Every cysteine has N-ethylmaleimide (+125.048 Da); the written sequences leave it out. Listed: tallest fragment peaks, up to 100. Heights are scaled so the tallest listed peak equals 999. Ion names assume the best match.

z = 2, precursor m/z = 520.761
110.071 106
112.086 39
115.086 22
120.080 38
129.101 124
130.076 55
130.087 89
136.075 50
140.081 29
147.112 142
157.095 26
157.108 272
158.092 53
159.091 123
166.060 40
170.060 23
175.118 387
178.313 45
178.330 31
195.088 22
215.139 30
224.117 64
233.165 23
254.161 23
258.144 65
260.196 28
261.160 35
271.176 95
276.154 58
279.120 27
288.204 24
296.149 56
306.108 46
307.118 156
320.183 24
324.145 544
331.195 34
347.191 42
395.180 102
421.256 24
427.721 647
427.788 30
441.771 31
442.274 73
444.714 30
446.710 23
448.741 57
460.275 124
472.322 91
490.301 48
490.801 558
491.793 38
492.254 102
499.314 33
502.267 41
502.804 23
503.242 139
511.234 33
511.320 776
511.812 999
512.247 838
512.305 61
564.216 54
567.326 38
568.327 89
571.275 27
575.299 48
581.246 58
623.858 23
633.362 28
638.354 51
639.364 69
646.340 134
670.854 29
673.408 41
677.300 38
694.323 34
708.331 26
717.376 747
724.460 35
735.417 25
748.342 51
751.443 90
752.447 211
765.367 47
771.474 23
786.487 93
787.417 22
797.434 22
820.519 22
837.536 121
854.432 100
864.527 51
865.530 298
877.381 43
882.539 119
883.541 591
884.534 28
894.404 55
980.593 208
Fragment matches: 147.112 y1 +K, 276.154 y2 +E, 347.191 y3 +A, 460.275 y4 +L, 575.299 y5 +D, 646.340 y6 +A, 717.376 y7 +A, 854.432 y8 +H, 427.721 y8^2, 324.145 b2 +WH, 395.180 b3 +A, 581.246 b5 +AD, 694.323 b6 +L, 765.367 b7 +A, 894.404 b8 +E, 129.101 y1-H2O, 130.087 y1-NH3, 258.144 y2-H2O, 296.149 a2, 512.247 prec-NH3^2, 110.071 Imm-H, 159.091 Imm-W
Possible sequences:
* WHAADLAEK | confident
Intensity explained: 36%
Precursor neutral mass: 1039.507 Da

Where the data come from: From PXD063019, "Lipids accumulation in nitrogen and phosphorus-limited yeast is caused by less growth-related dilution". Organisms in this study: Yarrowia lipolytica and Rhodotorula toruloides. Protease for the digest: trypsin. The experiment used HCD for fragmentation.